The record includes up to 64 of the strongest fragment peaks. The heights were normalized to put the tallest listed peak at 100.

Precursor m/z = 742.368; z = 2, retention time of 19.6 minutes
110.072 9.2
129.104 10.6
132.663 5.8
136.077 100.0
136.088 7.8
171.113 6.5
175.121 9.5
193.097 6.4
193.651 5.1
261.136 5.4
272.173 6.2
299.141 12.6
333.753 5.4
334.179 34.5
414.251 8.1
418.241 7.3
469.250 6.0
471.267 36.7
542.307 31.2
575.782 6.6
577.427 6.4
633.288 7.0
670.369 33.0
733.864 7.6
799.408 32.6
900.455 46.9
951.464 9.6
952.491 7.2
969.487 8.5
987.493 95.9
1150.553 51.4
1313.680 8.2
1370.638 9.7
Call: LGYYSTEQAGPAAR (confidence 99%)
Calculated monoisotopic mass: 1482.7103 Da | Cleavages seen: 11 of 13 | From protein: Uncharacterized protein (C3Y92_02555, A0A4P6HGT0) | Protein positions: 140-153
Peak annotations:
* 136.08 = Imm-Y
* 171.11 = b2
* 175.12 = y1
* 334.18 = b3
* 414.25 = y4
* 471.27 = y5
* 542.31 = y6
* 575.78 = y11^2
* 670.37 = y7
* 733.86 = precursor-NH3^2
* 799.41 = y8
* 900.46 = y9
* 969.49 = y10-H2O
* 987.49 = y10
* 1150.55 = y11
* 1370.64 = y13

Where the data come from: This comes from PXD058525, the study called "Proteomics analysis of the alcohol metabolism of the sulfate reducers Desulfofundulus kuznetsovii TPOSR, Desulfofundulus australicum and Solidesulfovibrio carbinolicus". The sample: material: cells; genotype: wild type; treatment: electron donor: methanol; dose: 20 mM; medium: sulfate basal medium with cobalt and vitamin B12; time: mid-exponential phase. Protein digestion was performed with trypsin. The instrument was Orbitrap Exploris 480, and the fragmentation method was HCD.